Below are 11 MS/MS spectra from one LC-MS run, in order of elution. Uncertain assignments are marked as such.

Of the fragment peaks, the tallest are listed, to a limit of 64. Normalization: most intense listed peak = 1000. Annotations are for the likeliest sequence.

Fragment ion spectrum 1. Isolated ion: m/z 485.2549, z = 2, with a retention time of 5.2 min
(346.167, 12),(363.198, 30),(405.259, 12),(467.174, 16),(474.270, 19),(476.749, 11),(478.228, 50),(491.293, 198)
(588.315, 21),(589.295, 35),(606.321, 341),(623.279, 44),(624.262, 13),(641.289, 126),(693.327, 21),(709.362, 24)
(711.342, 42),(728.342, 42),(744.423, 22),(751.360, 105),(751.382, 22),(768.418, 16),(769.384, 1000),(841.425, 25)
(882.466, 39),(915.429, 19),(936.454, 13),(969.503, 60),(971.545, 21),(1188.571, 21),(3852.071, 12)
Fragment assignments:
491.293	y(4)
606.321	y(5) +D
769.384	y(6) +Y
882.466	y(7) +L
474.270	y(4)-17
588.315	y(5)-18
589.295	y(5)-17
751.382	y(6)-18
476.749	parent-17^2+
969.503	parent
467.174	int. YDST
Ranked matches:
1. SLYDSTRK (95%)
Theoretical neutral mass: 968.4927 Da

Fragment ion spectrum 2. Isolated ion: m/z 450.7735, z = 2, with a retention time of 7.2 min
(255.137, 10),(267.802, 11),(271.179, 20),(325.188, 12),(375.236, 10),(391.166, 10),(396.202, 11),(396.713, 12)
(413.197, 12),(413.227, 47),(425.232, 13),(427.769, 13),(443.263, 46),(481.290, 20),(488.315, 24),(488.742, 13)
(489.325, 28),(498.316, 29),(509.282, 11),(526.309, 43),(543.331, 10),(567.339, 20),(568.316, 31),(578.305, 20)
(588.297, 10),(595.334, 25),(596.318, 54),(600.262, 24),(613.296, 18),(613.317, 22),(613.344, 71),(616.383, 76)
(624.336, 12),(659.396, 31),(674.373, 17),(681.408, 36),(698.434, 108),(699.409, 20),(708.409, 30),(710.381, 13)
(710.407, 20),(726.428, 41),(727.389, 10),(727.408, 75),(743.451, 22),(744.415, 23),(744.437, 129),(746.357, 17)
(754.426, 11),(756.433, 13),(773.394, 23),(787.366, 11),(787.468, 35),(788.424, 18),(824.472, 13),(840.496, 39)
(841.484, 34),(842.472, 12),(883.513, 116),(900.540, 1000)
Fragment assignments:
375.236	y(3) +SLR
616.383	y(5) +QL
744.437	y(6) +Q
413.227	b(3) +RQQ
526.309	b(4) +L
613.344	b(5) +S
726.428	b(6) +L
271.179	y(2)-17
727.408	y(6)-17
396.202	b(3)-17
509.282	b(4)-17
595.334	b(5)-18
596.318	b(5)-17
498.316	a(4)
698.434	a(6)
900.540	parent
Ranked matches:
1. RQQLSLR (95%)
Theoretical neutral mass: 899.5301 Da

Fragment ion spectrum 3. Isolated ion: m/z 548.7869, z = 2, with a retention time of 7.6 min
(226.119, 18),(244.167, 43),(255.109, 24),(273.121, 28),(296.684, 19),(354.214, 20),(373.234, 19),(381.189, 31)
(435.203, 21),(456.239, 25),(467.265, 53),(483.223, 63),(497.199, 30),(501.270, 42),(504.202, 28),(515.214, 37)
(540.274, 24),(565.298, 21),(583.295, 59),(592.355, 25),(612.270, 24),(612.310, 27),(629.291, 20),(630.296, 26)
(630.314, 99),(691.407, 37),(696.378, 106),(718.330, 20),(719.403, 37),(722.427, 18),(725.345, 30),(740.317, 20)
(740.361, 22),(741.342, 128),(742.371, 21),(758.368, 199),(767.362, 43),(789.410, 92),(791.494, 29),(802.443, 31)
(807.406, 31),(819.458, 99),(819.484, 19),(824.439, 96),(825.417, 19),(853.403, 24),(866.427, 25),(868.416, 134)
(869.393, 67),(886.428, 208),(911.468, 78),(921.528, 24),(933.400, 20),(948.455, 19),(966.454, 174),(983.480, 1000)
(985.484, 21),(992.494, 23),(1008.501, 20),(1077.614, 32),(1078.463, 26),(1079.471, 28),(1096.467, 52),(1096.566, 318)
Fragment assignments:
244.167	y(2) +PK
501.270	y(4) +EQ
630.314	y(5) +E
758.368	y(6) +Q
886.428	y(7) +Q
983.480	y(8) +P
467.265	b(4)
725.345	b(6) +EE
853.403	b(7) +Q
354.214	y(3)-18
612.310	y(5)-18
740.361	y(6)-18
741.342	y(6)-17
868.416	y(7)-18
869.393	y(7)-17
435.203	y(7)-17^2+
966.454	y(8)-17
825.417	a(7)
540.274	parent-17^2+
1096.566	parent
226.119	int. PQ
483.223	int. PQQE
515.214	int. QQEE
740.317	int. PQQEEQ
Ranked matches:
1. IPQQEEQPK (98%)
Theoretical neutral mass: 1095.5560 Da

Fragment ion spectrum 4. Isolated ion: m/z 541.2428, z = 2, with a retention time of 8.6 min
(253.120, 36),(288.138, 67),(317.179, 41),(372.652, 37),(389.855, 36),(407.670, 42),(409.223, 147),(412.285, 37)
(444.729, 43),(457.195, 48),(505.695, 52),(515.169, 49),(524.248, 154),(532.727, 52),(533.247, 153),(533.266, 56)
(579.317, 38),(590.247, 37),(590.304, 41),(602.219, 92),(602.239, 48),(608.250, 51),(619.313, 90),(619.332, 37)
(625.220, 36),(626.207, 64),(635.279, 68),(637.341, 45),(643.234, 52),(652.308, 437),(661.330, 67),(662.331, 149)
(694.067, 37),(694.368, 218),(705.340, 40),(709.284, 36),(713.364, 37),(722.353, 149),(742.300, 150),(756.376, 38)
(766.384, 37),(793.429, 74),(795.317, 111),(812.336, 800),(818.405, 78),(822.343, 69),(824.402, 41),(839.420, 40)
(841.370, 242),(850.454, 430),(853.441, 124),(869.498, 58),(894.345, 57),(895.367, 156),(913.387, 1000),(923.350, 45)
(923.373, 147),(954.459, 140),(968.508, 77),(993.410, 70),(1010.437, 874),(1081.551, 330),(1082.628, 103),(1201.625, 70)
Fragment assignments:
409.223	y(3) +YAR
524.248	y(4) +D
652.308	y(5) +Q
812.336	y(6) +C[Carbamidomethyl]
913.387	y(7) +T
457.195	y(7)^2+
1010.437	y(8) +P
635.279	y(5)-17
795.317	y(6)-17
895.367	y(7)-18
993.410	y(8)-17
532.727	parent-17^2+
Ranked matches:
1. APTC[Carbamidomethyl]QDYAR (99%)
Theoretical neutral mass: 1080.4658 Da

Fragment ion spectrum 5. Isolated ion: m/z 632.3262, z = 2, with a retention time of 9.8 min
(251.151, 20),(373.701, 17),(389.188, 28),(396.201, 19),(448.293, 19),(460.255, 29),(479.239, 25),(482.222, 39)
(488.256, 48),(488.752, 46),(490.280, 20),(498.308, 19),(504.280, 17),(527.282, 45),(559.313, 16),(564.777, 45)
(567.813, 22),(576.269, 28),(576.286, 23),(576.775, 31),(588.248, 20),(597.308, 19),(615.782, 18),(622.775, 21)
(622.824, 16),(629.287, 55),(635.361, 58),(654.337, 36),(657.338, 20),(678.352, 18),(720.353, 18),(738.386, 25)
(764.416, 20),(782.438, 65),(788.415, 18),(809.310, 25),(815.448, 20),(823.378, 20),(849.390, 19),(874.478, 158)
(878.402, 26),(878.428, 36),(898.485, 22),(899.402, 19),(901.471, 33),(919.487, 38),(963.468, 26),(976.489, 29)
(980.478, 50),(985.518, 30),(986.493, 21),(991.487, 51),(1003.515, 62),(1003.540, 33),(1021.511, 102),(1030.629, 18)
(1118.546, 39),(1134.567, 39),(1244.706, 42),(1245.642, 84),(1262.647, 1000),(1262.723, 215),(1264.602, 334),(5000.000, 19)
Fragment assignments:
498.308	y(4)
635.361	y(5) +H
782.438	y(6) +F
919.487	y(7) +H
460.255	y(7)^2+
482.222	b(4)
629.287	b(5) +F
980.478	b(8) +HTL
764.416	y(6)-18
901.471	y(7)-18
849.390	b(7)-18
Ranked matches:
1. AC[Carbamidomethyl]IHFHTLHK (90%)
Theoretical neutral mass: 1262.6342 Da

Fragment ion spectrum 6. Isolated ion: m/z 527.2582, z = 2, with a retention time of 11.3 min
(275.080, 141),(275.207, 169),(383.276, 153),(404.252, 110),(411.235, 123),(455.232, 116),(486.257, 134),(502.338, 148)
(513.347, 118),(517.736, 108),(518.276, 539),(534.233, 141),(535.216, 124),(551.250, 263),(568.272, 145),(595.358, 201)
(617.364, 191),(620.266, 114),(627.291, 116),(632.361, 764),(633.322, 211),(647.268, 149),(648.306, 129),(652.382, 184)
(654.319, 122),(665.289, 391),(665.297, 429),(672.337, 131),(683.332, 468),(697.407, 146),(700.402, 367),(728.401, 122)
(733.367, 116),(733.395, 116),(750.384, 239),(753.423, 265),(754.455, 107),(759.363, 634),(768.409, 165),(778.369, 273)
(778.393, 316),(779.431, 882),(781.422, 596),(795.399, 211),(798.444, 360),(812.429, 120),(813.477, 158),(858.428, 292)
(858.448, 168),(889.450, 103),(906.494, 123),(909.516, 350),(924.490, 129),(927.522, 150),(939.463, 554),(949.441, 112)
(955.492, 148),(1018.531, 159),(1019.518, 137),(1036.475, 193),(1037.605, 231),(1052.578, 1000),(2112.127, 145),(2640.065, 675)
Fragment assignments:
404.252	y(3) +KEK
632.361	y(5) +LD
779.431	y(6) +F
939.463	y(7) +C[Carbamidomethyl]
275.080	b(2) +NC[Carbamidomethyl]
Ranked matches:
1. NC[Carbamidomethyl]FLDKEK (85%)
Theoretical neutral mass: 1052.4961 Da

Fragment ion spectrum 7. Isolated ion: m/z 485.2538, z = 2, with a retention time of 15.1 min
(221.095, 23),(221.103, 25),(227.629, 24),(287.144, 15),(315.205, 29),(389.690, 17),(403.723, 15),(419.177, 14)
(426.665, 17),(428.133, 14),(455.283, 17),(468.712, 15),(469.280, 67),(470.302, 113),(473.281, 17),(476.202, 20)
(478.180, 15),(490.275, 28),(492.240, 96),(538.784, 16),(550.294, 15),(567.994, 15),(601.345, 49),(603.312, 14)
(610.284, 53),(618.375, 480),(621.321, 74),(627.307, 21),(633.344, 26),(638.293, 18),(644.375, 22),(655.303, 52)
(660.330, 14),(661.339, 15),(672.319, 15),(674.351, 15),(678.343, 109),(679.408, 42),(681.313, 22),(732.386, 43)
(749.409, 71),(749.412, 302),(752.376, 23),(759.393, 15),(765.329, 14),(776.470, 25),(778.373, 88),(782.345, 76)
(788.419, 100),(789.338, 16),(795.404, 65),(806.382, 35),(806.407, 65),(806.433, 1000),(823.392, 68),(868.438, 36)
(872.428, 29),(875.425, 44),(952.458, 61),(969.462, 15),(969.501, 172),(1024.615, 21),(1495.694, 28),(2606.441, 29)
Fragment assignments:
315.205	y(3) +PAK
618.375	y(5) +FR
749.412	y(6) +M
806.433	y(7) +G
403.723	y(7)^2+
221.095	b(2) +YG
655.303	b(5) +MFR
823.392	b(7) +PA
601.345	y(5)-17
732.386	y(6)-17
627.307	a(5)
795.404	a(7)
969.501	parent
492.240	int. GMFR
Ranked matches:
1. YGMFRPAK (80%)

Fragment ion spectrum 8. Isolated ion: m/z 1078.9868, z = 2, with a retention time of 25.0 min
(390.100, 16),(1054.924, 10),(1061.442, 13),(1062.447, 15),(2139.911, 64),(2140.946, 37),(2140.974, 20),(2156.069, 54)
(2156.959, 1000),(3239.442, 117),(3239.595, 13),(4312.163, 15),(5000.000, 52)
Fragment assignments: none
Ranked matches: no peptide assigned

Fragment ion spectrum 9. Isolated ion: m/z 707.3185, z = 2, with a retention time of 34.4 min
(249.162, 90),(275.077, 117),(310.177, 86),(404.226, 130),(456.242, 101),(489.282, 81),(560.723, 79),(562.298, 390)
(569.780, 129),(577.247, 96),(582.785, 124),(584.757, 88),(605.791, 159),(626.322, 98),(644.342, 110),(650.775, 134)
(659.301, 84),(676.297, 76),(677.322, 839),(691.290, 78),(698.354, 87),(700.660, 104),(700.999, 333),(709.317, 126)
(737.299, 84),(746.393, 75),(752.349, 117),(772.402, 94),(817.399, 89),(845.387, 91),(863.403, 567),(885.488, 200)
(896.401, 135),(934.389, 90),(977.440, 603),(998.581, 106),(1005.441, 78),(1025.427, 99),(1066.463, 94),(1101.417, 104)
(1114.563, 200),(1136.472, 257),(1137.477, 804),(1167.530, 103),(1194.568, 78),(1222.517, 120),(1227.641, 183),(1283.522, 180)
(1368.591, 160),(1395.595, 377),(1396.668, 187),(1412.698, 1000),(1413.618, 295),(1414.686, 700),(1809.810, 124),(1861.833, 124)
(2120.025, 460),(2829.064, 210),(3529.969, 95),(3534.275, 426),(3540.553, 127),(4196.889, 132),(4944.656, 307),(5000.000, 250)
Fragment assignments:
404.226	y(4)
562.298	y(6) +SA
677.322	y(7) +D
863.403	y(8) +W
977.440	y(9) +N
1137.477	y(10) +C[Carbamidomethyl]
650.775	y(11)^2+ +Y
845.387	y(8)-18
560.723	y(10)-17^2+
1283.522	y(11)-17
249.162	a(2)
1413.618	parent
Ranked matches:
1. LYC[Carbamidomethyl]NWDSAGTAR (99%)
Theoretical neutral mass: 1412.6143 Da

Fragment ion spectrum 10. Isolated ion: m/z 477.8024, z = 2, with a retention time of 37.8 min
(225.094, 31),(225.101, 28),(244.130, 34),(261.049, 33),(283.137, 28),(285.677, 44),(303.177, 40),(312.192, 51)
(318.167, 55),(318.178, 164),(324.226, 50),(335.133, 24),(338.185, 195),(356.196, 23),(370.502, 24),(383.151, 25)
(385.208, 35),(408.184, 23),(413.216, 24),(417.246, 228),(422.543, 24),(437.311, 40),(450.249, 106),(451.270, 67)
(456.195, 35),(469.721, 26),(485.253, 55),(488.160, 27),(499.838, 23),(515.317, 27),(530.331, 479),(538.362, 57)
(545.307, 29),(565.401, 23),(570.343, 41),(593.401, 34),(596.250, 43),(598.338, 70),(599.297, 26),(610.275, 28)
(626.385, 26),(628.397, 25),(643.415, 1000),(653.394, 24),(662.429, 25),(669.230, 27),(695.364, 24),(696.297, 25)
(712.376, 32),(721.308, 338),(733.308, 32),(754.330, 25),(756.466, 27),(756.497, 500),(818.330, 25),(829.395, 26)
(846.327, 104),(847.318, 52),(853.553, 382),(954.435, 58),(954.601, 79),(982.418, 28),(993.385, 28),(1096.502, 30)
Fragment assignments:
417.246	y(3) +ELR
530.331	y(4) +I
643.415	y(5) +L
756.497	y(6) +L
853.553	y(7) +P
312.192	b(3) +TPL
538.362	b(5) +LI
626.385	y(5)-17
954.601	parent
324.226	int. PLL
437.311	int. PLLI
Ranked matches:
1. TPLLIELR (90%)
Theoretical neutral mass: 953.5910 Da

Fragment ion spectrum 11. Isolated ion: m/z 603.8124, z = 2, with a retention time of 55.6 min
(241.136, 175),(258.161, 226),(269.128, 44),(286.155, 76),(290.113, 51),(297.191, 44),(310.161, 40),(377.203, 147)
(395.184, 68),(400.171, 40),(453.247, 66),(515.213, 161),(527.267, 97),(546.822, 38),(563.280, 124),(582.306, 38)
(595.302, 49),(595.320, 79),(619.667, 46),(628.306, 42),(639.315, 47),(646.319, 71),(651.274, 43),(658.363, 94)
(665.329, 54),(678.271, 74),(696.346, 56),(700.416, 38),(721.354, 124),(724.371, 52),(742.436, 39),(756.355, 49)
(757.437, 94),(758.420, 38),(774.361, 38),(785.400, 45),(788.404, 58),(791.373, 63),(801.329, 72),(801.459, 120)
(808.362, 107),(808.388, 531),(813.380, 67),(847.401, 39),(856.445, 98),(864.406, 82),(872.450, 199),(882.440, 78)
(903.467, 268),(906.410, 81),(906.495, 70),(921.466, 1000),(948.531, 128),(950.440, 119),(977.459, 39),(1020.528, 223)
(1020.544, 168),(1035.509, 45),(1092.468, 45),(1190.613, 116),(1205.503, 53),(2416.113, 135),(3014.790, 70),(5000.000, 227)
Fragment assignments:
377.203	y(3) +TEK
563.280	y(4) +W
721.354	y(6) +GT
808.388	y(7) +S
921.466	y(8) +L
1020.544	y(9) +V
286.155	b(2) +WV
646.319	y(5)-18
791.373	y(7)-17
903.467	y(8)-18
258.161	a(2)
595.302	parent-17^2+
Ranked matches:
1. WVLSGTWTEK (99%)
Theoretical neutral mass: 1205.6081 Da

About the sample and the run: In terms of species, the sample is from Adineta vaga. Recorded for this sample: material: whole animal soluble protein extract. The protein sample was treated with trypsin for digestion. Source instrument: timsTOF Pro.